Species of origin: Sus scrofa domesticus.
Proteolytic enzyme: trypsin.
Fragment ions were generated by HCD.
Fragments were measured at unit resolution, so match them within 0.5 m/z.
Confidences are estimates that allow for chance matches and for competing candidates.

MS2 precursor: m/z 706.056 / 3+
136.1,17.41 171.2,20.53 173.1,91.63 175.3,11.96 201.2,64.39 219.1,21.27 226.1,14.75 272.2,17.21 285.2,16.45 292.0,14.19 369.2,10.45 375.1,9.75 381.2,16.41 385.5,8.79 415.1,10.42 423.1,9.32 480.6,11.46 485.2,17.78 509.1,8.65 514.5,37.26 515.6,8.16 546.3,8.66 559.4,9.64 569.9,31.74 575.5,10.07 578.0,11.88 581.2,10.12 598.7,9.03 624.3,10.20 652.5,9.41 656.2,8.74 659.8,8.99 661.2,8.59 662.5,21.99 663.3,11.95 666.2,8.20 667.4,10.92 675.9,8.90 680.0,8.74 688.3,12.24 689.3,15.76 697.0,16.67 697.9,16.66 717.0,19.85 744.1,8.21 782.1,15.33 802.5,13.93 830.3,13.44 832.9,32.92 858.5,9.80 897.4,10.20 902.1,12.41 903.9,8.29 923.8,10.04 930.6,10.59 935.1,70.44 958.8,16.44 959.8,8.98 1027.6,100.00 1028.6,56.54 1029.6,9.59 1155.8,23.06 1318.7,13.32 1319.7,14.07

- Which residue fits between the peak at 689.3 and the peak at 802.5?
  Gap 113.2: leucine or isoleucine (L/I), residue mass 113.1.

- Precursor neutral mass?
  2115.146 Da, from (m/z − 1.00728) × 3.

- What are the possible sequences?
  SLAEGNLLYQPQLDSLKAR (0.99)

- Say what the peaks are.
  Imm-Y: 136.1
a2: 173.1
b2: 201.2
b3: 272.2
y9^2: 514.5
y11^2: 659.8
b7-18: 667.4
y6: 689.3
y7: 802.5
y14^2: 830.3
y15^2: 858.5
y8: 930.6
y17^2: 958.8
y9: 1027.6
y9 iso1: 1028.6
y10: 1155.8
y11: 1318.7

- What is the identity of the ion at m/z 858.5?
  The annotation at m/z 858.5 is y15^2, which stands for the last 15 residues (GNLLYQPQLDSLKAR), charge 2+.